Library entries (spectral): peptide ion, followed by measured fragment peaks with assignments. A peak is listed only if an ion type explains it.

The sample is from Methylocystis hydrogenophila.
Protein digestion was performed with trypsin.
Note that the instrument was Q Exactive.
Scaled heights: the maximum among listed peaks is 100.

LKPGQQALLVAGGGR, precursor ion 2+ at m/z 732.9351
101.072 3 Q immonium
175.119 5 y1
242.187 6 b2
283.141 10 int. PGQ
346.184 5 y4
411.199 5 int. PGQQ
417.221 9 y5
482.238 5 int. PGQQA
516.290 11 y6
595.320 5 int. PGQQAL
603.833 11 y13-NH3^2
612.347 100 y13^2
629.372 12 y7
676.394 12 y14^2
742.457 10 y8
813.497 12 y9
941.552 10 y10
1069.609 2 y11
1126.633 6 y12
1223.686 33 y13
P(correct): 99%

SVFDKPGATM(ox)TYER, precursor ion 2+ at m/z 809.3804
120.081 19 F immonium
136.076 1 Y immonium
159.113 33 a2
175.119 10 y1
187.108 37 b2
226.119 17 int. PGA
244.129 23 int. DK
263.103 6 int. FD
334.176 8 b3
391.197 17 int. FDK
449.203 12 b4
489.235 2 y9-CH4SO^2
521.237 10 y9^2
553.286 7 y10-CH4SO^2
559.287 2 b5-H2O
568.268 3 y4
577.302 3 b5
585.284 18 y10^2
642.798 4 y11^2
674.354 4 b6
684.334 7 y12-CH4SO^2
716.332 14 y12^2
722.333 2 b13^2
752.362 3 y6-CH4SO
777.383 35 precursor-CH4SO^2
800.383 7 precursor-H2O^2
802.411 2 b8
816.361 4 y6
880.420 4 y8-CH4SO
887.389 2 y7
944.412 7 y8
977.469 76 y9-CH4SO
1023.454 3 y9-H2O
1024.453 3 y9-NH3
1041.467 100 y9
1105.566 4 y10-CH4SO
1134.524 2 b11-NH3
1169.570 4 y10
1220.588 4 y11-CH4SO
1284.595 5 y11
1431.651 4 y12
P(correct): 99%

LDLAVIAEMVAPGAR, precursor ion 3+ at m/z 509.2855
143.118 6 int. AV-CO
155.082 2 int. PG
157.134 5 int. LA-CO
158.092 1 y1-NH3
171.113 7 int. AV
173.092 2 int. AE-CO
175.120 15 y1
185.128 9 int. LA
185.165 4 int. VI-CO
200.619 30 y4^2
201.087 9 int. AE
201.123 18 a2
203.121 6 int. MV-CO
213.160 2 int. VI
226.118 4 int. APG
229.117 15 b2
231.117 4 int. MV
236.137 5 y5^2
284.197 10 int. LAV
286.151 2 y3-NH3
297.154 2 int. APGA
300.156 12 int. DLA
303.177 9 y3
314.172 1 int. IAE
332.129 2 int. AEM
342.201 10 b3
355.234 2 int. AVIA
383.202 15 y4-NH3
399.224 13 int. DLAV
400.230 100 y4
413.240 15 b4
445.214 2 int. IAEM
454.242 6 y5-NH3
471.268 74 y5
512.311 20 b5
570.336 54 y6
625.398 8 b6
696.429 6 b7
701.376 30 y7
807.463 2 b8-H2O
825.470 15 b8
830.417 15 y8
901.452 10 y9
956.517 2 b9
1014.541 3 y10
P(correct): 99%

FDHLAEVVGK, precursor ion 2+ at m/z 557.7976
84.081 24 K-NH3 immonium
86.097 11 L/I immonium
101.108 5 K immonium
110.072 67 H immonium
120.081 22 F immonium
129.102 36 y1-H2O
130.087 18 y1-NH3
147.113 32 y1
186.124 22 y2-H2O
187.108 6 y2-NH3
201.087 3 int. AE
204.134 95 y2
223.156 10 int. HL-CO
225.098 2 int. DH-CO
235.108 7 a2
251.150 13 int. HL
253.093 15 int. DH
263.103 7 b2
300.157 7 int. AEV
303.203 34 y3
314.171 2 int. LAE
366.176 5 int. DHL
372.166 2 a3
382.150 15 b3-H2O
399.223 2 int. AEVV
400.162 56 b3
402.268 8 y4
413.241 6 int. LAEV
426.751 100 y8^2
451.229 3 int. HLAE
475.259 6 y9-H2O^2
484.264 28 y9^2
485.252 7 a4
495.238 2 b4-H2O
513.245 16 b4
531.317 8 y5
548.793 20 precursor-H2O^2
584.284 12 b5
602.351 50 y6
685.332 2 a6
695.312 2 b6-H2O
713.326 31 b6
715.435 40 y7
784.396 4 a7
794.384 5 b7-H2O
812.393 37 b7
852.494 12 y8
911.468 9 b8
967.523 5 y9
P(correct): 99%